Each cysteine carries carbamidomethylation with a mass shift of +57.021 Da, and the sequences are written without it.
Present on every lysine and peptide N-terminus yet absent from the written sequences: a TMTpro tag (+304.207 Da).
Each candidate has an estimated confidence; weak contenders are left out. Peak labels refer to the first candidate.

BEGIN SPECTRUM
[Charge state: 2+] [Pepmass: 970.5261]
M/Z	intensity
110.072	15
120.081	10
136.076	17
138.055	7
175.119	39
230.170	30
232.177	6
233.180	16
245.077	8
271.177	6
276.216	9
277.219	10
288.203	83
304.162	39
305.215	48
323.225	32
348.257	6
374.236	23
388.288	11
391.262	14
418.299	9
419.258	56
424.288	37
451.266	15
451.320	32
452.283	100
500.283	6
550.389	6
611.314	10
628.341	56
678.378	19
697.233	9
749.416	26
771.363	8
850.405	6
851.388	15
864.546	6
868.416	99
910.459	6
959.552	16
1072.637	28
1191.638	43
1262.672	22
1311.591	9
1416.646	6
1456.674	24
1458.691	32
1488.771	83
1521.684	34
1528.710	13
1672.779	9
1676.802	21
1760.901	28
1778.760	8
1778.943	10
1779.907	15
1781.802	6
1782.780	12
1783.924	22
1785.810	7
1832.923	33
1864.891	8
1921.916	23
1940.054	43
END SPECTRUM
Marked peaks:
* 175.119 = y1
* 304.162 = y2
* 771.363 = y7
* 868.416 = y8
* 1191.638 = y11
* 1262.672 = y12
* 1488.771 = y14
* 452.283 = b1
* 678.378 = b3
* 749.416 = b4
* 959.552 = b6
* 1072.637 = b7
* 850.405 = y8-18
* 851.388 = y8-17
* 424.288 = a1
* 1940.054 = parent
* 120.081 = imm F
* 305.215 = whole tag
Interpretation: FPEAPLIPPPTGDER
Estimated confidence: 99%
PTMs: only the fixed ones
Monoisotopic mass: 1939.0376 Da
Precursor mass error: +0.0 ppm
Share of listed intensity explained: 45%
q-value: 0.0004
Species: Python bivittatus
Residues the ladder does not order: P2-E3, P5-L6, P9-D13

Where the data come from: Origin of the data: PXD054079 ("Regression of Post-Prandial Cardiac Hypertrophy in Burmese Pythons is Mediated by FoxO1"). This one is from Python bivittatus. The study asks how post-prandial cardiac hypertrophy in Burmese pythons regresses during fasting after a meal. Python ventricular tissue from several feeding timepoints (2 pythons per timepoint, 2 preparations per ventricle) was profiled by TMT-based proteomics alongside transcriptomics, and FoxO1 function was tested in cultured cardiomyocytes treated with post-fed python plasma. Protease: trypsin. Measurements were performed with Q Exactive HF-X as the instrument. Fragments with a clear isotope pattern were recalculated as singly charged ions.